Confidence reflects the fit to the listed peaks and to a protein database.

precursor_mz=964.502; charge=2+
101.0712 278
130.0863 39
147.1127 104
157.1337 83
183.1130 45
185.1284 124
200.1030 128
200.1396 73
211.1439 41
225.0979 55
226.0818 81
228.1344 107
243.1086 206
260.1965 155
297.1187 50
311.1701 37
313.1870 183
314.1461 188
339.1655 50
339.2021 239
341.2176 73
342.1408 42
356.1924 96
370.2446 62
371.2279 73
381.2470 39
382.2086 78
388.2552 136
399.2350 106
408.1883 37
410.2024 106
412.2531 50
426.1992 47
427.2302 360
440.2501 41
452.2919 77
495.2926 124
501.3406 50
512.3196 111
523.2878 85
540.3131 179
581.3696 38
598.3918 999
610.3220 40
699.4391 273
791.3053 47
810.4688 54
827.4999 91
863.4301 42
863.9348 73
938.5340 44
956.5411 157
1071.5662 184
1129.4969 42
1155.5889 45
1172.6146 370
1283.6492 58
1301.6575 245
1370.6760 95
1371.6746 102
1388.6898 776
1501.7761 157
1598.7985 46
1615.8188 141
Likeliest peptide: IAQNLSETDEQTPLQIK, high
Modified residues: none
Bonds covered: 15 of 16
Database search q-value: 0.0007
Taxon: Clostridioides difficile
Neutral mass: 1926.989 Da
Residues the ladder does not order: I1-A2
Explained peaks:
101.0712 278 imm. Q
130.0863 39 y1-17
147.1127 104 y1
157.1337 83 a2
183.1130 45 ?
185.1284 124 b2
200.1030 128 internal AQ
200.1396 73 internal NL-28
211.1439 41 internal PL
225.0979 55 ?
226.0818 81 ?
228.1344 107 internal NL
243.1086 206 internal QN
260.1965 155 y2
297.1187 50 ?
311.1701 37 ?
313.1870 183 b3
314.1461 188 internal AQN
339.1655 50 ?
339.2021 239 internal PLQ
341.2176 73 ?
342.1408 42 ?
356.1924 96 internal QNL
370.2446 62 y3-18
371.2279 73 y3-17
381.2470 39 ?
382.2086 78 ?
388.2552 136 y3
399.2350 106 a4
408.1883 37 ?
410.2024 106 b4-17
412.2531 50 ?
426.1992 47 ?
427.2302 360 b4
440.2501 41 internal QTPL
452.2919 77 ?
495.2926 124 ?
501.3406 50 y4
512.3196 111 a5
523.2878 85 b5-17
540.3131 179 b5
581.3696 38 y5-17
598.3918 999 y5
610.3220 40 b6-17
699.4391 273 y6
791.3053 47 ?
810.4688 54 y7-17
827.4999 91 y7
863.4301 42 y15-18^2
863.9348 73 y15-17^2
938.5340 44 y8-18
956.5411 157 y8
1071.5662 184 y9
1129.4969 42 ?
1155.5889 45 y10-17
1172.6146 370 y10
1283.6492 58 y11-18
1301.6575 245 y11
1370.6760 95 y12-18
1371.6746 102 y12-17
1388.6898 776 y12
1501.7761 157 y13
1598.7985 46 y14-17
1615.8188 141 y14

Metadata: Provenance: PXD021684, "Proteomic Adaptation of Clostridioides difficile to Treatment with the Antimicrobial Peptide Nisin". Source species: Clostridioides difficile 630. Conditions of this sample: strain: 630Δerm; genotype: wild type; material: cells; medium: brain heart infusion; treatment: none (control, before nisin); time: 0 min; extract: membrane fraction; method: Q Exactive, top10 DDA. Protease used: trypsin. Ions fragmented via HCD.